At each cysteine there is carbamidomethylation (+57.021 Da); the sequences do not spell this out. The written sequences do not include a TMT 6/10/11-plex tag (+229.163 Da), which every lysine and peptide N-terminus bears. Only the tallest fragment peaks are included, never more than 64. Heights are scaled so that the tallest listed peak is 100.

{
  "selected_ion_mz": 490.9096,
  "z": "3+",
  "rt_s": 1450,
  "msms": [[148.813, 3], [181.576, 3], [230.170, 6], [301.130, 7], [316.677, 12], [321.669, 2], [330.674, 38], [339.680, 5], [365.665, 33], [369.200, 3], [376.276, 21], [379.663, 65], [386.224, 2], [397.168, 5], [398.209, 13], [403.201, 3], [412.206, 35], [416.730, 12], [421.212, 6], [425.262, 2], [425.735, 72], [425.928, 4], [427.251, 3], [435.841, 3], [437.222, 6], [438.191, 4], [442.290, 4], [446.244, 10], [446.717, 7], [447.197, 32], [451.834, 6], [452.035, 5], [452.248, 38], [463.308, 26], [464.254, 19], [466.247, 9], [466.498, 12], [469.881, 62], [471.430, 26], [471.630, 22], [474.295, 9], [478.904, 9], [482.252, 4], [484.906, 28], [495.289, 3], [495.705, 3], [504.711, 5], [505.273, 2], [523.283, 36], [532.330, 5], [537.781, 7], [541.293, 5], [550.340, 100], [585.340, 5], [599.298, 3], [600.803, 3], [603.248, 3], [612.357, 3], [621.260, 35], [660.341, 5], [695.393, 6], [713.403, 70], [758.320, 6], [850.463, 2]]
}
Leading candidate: S(+79.97)SHHYSSK
Reliability: near certain
Modifications: phosphorylation on S1; Formula: C55[13C]8H98N15[15N]2O21P; Theoretical neutral mass: 1469.7070 Da; Cleavages seen: 6 of 7; Source protein: Splicing factor U2AF small subunit, putative (PF3D7_1119300, Q8IIH4); Location: 228-235; Order not fixed by the main ion series: S2-H3
Peak annotations: {"230.170": "cleaved tag", "301.130": "int. HY", "330.674": "b4-H3PO4++", "376.276": "y1", "379.663": "b4++", "386.224": "b2-H3PO4", "397.168": "b1", "412.206": "b5-H3PO4++", "416.730": "y5-H2O++", "425.735": "y5++", "438.191": "int. HHY", "463.308": "y2", "484.906": "parent-H2O+++", "495.705": "b6-H2O++", "504.711": "b6++", "523.283": "b3-H3PO4", "532.330": "y3-H2O", "537.781": "y7++", "550.340": "y3", "603.248": "b3-H2O", "621.260": "b3", "660.341": "b4-H3PO4", "695.393": "y4-H2O", "713.403": "y4", "758.320": "b4", "850.463": "y5"}

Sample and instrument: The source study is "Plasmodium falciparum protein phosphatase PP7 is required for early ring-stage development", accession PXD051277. The sample under study is from Plasmodium falciparum 3D7. Conditions of this sample: strain: 3D7 DiCre PP7-HA:loxP; material: schizonts (saponin-lysed parasite pellet); medium: RPMI 1640 with Albumax II in human erythrocytes; extract: SMOAC phosphopeptide enrichment, basic reversed-phase fractionation; tmt channels: vehicle (DMSO) vs rapamycin-induced PP7 disruption, 5 each; fraction: fraction 4. Digestion: trypsin. Recorded with CID fragmentation (instrument: Orbitrap Eclipse).